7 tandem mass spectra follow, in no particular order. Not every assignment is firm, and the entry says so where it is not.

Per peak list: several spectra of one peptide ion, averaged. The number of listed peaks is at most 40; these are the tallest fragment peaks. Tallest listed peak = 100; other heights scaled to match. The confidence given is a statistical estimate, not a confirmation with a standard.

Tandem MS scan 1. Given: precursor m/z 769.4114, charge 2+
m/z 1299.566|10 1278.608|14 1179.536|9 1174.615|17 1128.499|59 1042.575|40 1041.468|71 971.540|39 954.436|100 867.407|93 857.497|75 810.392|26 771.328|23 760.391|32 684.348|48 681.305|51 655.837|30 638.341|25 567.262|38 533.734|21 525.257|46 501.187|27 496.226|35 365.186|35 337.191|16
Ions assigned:
y8: 857.497
y9 +N: 971.540
y10 +A: 1042.575
y12++ +HM: 655.837
y13++ +G: 684.348
b4: 365.186
b5 +M: 496.226
b6 +A: 567.262
b7 +N: 681.305
b11++: 533.734
b12 +L: 1179.536
b13 +V: 1278.608
a4: 337.191
p-H2O++: 760.391
ID: GIGHMANPSNSLVLK
Confidence: firm, 99%
Mods: none; Theoretical neutral mass: 1536.8082 Da; Order not fixed by the main ion series: G1-I2, P8-S11, L14-K15

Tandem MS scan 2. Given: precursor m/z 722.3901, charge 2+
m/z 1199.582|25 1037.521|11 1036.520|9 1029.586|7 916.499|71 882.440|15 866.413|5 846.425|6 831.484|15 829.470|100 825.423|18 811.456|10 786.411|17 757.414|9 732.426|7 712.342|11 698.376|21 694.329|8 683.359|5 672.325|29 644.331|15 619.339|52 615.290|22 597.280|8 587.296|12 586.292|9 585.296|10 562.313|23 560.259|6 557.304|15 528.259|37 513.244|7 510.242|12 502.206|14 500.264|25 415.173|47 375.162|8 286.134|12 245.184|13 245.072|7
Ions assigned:
y2 +IL: 245.184
y5 +PGY: 562.313
y6 +G: 619.339
y7 +L: 732.426
y8 +P: 829.470
y9 +S: 916.499
y10 +I: 1029.586
b3 +GLD: 286.134
b4 +E: 415.173
b5 +I: 528.259
b6 +S: 615.290
b7 +P: 712.342
b8 +L: 825.423
b9 +G: 882.440
b11 +PG: 1036.520
b12 +Y: 1199.582
b5-H2O: 510.242
b6-H2O: 597.280
b7-H2O: 694.329
a5: 500.264
a6: 587.296
DE internal: 245.072
GPGY internal: 375.162
PLGPGY internal: 585.296
b11 isotope: 1037.521
ID: GLDEISPLGPGYIL
Confidence: firm, 99%
Mods: none; Theoretical neutral mass: 1442.7657 Da; Order not fixed by the main ion series: G1-D3, P10-G11

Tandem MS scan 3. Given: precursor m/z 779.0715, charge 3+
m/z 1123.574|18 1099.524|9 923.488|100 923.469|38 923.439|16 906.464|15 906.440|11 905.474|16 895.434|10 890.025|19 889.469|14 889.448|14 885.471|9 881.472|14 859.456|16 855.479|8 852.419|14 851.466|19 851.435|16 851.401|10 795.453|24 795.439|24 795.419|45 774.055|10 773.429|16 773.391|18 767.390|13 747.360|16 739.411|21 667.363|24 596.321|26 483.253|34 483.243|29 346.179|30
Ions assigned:
y3 +GNR: 346.179
y4 +H: 483.243
y5 +L: 596.321
y6 +A: 667.363
y7 +Q: 795.419
y8 +Q: 923.488
y10 +TV: 1123.574
y16++: 889.469
b10: 1099.524
y8-NH3: 906.464
b8-H2O: 895.434
p-NH3+++: 773.391
ID: EADLENKLEGLTVQQALHGNR
Confidence: good, 90%
Mods: none; Theoretical neutral mass: 2334.1928 Da; Order not fixed by the main ion series: E1-E5, N6-G10, T12-V13, G19-R21

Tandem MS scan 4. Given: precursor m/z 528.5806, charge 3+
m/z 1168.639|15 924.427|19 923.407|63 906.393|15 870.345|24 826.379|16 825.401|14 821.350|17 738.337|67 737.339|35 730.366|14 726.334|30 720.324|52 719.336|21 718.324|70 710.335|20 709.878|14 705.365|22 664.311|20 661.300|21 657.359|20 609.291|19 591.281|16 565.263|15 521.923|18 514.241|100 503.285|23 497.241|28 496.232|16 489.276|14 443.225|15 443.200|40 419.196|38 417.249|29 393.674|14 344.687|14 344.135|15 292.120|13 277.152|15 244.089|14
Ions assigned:
y3 +GMH: 344.135
y4 +V: 443.200
y5 +A: 514.241
y6 +F: 661.300
y7 +G: 718.324
b6: 609.291
b7 +E: 738.337
b9 +QG: 923.407
y11-H2O++: 565.263
y14-NH3++: 719.336
b4-H2O: 419.196
b6-H2O: 591.281
b7-H2O: 720.324
b9-NH3: 906.393
a7: 710.335
ID: EAVHATEQGFAVGMH
Confidence: firm, 99%
Mods: none; Theoretical neutral mass: 1582.7198 Da; Protein: 4-hydroxy-tetrahydrodipicolinate synthase, chloroplastic (P26259); Order not fixed by the main ion series: E1-T6, G13-H15

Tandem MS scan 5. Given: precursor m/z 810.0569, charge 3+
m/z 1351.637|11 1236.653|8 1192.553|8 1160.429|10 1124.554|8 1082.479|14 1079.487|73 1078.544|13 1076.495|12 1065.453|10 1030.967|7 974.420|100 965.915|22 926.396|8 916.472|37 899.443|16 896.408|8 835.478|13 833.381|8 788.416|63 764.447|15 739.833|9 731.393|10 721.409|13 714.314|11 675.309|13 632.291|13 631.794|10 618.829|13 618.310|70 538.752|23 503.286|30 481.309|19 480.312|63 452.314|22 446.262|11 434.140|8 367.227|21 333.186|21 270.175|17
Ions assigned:
y3 +ASR: 333.186
y4 +L: 446.262
y5 +G: 503.286
y6 +D: 618.310
y7 +L: 731.393
y8 +G: 788.416
y9 +Q: 916.472
y10 +C(cam): 1076.495
y10++: 538.752
y11++ +W: 631.794
y12++ +S: 675.309
y13++ +E: 739.833
y17++: 926.396
b3 +GLV: 270.175
b4 +P: 367.227
b5 +L: 480.312
b8 +PGS: 721.409
y9-NH3: 899.443
y18-H2O++: 965.915
a5: 452.314
SWC(cam) internal: 434.140
b5 isotope: 481.309
y11++ isotope: 632.291
ID: GLVPLPGSNN(deam)ESWC(cam)QGLDGLASR
Confidence: fair, 65%
Close rivals: GLVPLPGSN(deam)NESWC(cam)QGLDGLASR [speculative, 35%]
These differ only in where the modification sits.

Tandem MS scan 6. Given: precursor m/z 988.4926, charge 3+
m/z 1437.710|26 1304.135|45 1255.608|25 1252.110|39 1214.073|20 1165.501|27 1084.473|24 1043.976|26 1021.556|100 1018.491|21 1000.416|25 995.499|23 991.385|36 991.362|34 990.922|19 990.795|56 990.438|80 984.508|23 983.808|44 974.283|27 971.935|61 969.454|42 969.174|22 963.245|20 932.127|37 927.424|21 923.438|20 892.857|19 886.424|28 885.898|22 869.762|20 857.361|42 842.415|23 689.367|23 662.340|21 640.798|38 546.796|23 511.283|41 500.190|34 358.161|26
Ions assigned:
y9: 1021.556
y9++: 511.283
y10++ +A: 546.796
y13 +DET: 1437.710
y15++ +FV: 842.415
y19++: 1018.491
b4: 358.161
b9: 857.361
b14++: 640.798
b18++: 885.898
b20++ +TA: 971.935
b19-H2O++: 927.424
PGESE internal: 500.190
ID: GDGKPGESEAAPLAFVDETAPHVIIGEEK
Confidence: good, 90%
Mods: none; Theoretical neutral mass: 2962.4560 Da; Order not fixed by the main ion series: G1-K4, P5-E9, A11-A14, F15-V16, D17-E18, P21-K29

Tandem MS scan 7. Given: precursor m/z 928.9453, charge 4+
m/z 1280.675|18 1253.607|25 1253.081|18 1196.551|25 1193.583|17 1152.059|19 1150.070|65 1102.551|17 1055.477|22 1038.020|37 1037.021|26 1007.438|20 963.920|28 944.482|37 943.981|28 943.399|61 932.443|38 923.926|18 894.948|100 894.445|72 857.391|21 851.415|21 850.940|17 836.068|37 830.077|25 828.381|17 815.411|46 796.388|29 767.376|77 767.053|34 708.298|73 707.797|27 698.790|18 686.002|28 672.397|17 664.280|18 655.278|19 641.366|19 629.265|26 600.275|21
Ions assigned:
y10: 1280.675
y13++ +N(deam)AY: 815.411
y14++ +A: 850.940
y15++ +S: 894.445
y16++ +V: 943.981
y17++ +W: 1037.021
y19++ +PE: 1150.070
y19+++: 767.053
y20++ +S: 1193.583
b7: 828.381
b8 +D: 943.399
b12++: 664.280
b13++ +S: 707.797
b12-H2O++: 655.278
b13-H2O++: 698.790
y19+++ isotope: 767.376
y15++ isotope: 894.948
y16++ isotope: 944.482
ID: GEDLHLYDPSEASPEWVSAN(deam)AYPINHPLIWYK
Confidence: fair, 70%
Close rivals: GEDLHLYDPSEASPEWVSANAYPIN(deam)HPLIWYK [speculative, 20%]
These differ only in where the modification sits.

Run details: Source organism: Zea mays. The technique used to fragment the peptides was CID.